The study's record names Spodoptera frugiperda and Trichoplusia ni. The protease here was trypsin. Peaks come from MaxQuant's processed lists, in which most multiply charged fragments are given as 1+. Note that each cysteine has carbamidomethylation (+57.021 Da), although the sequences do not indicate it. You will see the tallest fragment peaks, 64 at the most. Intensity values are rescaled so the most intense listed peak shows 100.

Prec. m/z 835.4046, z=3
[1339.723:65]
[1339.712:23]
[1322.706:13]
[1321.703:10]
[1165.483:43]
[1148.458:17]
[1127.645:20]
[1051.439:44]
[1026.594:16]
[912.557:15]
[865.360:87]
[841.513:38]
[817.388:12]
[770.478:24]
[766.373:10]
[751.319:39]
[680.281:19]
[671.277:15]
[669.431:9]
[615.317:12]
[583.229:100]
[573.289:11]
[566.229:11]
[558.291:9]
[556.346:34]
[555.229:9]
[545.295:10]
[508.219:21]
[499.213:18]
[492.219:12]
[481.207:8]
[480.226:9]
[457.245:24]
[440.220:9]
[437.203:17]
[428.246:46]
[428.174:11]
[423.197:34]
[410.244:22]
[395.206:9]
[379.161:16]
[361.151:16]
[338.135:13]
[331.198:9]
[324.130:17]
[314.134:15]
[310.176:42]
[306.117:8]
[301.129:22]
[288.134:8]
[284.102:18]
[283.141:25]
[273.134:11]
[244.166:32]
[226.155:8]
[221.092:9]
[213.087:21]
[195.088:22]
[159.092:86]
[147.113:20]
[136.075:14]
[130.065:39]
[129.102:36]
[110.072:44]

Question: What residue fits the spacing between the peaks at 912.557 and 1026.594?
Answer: Gap of 114.037 observed, consistent with residue mass 114.043 for asparagine (N).

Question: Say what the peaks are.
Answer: 147.113 is y1 +K, 244.166 is y2 +P, 331.198 is y3 +S, 428.246 is y4 +P, 556.346 is y5 +K, 669.431 is y6 +I, 770.478 is y7 +T, 841.513 is y8 +A, 912.557 is y9 +A, 1026.594 is y10 +N, 1127.645 is y11 +T, 1339.723 is y13 +PD, 195.088 is b2 +HG, 324.130 is b3 +E, 423.197 is b4 +V, 583.229 is b5 +C, 680.281 is b6 +P, 751.319 is b7 +A, 865.360 is b8 +N, 1051.439 is b9 +W, 1165.483 is b10 +N, 129.102 is y1-18, 226.155 is y2-18, 410.244 is y4-18, 1321.703 is y13-18, 1322.706 is y13-17, 306.117 is b3-18, 1148.458 is b10-17, 395.206 is a4, 213.087 is internal-PD, 273.134 is internal-NW-28, 283.141 is internal-PAN, 301.129 is internal-NW, 314.134 is internal-PDT, 428.174 is internal-NPDT, 499.213 is internal-PDTNA, 110.072 is imm. H, 159.092 is imm. W

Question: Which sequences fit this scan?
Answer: HGEVCPANWNPDTNAATIKPSPK - 0.99

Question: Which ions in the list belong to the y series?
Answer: y1, y2, y3, y4, y5, y6, y7, y8, y9, y10, y11 and y13.

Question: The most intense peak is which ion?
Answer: Peak m/z 583.229 -> b5: the first 5 residues (HGEVC), charge 1+.